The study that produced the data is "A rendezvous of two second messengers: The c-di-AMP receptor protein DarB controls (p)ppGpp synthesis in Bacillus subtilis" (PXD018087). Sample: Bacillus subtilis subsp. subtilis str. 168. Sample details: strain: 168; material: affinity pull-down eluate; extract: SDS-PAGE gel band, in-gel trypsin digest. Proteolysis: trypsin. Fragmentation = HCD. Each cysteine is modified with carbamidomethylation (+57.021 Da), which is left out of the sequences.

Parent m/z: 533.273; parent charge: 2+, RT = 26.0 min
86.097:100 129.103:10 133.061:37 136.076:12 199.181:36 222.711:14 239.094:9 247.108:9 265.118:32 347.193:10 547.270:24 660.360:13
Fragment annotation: y3 = 347.193; y5 = 547.270; y6 = 660.360; y1-H2O = 129.103; a2 = 265.118; imm. L/I = 86.097; imm. Y = 136.076
Matches: {"EYLIAEAEK": 0.90}
Mods: none
Cleavages seen: 3 of 8
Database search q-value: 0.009
Organism: Bacillus subtilis